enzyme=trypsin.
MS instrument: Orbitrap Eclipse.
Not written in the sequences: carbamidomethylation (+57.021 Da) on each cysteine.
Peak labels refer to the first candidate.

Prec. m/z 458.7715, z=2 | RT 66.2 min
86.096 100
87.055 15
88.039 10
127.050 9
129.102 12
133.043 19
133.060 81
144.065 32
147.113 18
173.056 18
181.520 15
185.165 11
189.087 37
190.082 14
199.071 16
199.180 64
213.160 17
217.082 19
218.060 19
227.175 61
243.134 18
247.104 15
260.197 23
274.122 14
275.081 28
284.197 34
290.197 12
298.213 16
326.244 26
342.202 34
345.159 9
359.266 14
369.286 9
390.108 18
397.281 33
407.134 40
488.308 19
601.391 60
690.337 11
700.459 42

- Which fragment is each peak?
  147.11 y1, 260.20 y2, 359.27 y3, 488.31 y4, 601.39 y5, 700.46 y6, 217.08 b2, 129.10 y1-H2O, 199.07 b2-H2O, 88.04 a1, 189.09 a2, 342.20 internal VLE, 86.10 Imm-L/I

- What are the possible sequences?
  DTVLEVLK
Confidence in the match: 99%

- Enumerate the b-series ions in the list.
  b2.